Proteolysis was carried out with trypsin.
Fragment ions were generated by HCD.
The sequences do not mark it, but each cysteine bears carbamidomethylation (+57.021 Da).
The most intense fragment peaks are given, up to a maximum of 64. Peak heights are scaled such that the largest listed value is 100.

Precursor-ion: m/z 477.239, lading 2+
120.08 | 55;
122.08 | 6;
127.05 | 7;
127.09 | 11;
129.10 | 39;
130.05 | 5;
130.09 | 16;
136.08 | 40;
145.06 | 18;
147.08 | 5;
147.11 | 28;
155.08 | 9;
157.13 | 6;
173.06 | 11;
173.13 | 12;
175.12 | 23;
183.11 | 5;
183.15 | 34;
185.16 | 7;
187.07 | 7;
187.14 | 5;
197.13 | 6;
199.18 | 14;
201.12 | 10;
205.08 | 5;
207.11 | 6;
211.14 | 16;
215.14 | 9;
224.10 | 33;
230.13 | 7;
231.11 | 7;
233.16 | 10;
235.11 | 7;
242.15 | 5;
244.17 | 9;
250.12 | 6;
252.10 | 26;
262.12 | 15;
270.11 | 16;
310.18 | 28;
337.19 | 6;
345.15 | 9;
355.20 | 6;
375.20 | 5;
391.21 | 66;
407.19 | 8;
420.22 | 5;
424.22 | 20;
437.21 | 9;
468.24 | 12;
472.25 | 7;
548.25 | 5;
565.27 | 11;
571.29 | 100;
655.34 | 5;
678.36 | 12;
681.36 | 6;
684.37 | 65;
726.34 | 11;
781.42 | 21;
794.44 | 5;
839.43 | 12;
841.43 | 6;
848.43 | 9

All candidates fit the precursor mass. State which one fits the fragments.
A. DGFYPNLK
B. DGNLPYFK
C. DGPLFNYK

(C)

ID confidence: 99%
Fragment ions: 147.11: y1, 310.18: y2, 424.22: y3, 571.29: y4, 684.37: y5, 781.42: y6, 391.21: y6^2+, 173.06: b2, 270.11: b3, 129.10: y1-H2O, 130.09: y1-NH3, 407.19: y3-NH3, 252.10: b3-H2O, 145.06: a2, 127.09: internal-GP-CO, 155.08: internal-GP, 183.15: internal-PL-CO, 211.14: internal-PL, 262.12: internal-FN, 375.20: internal-LFN, 472.25: internal-PLFN, 120.08: imm F, 136.08: imm Y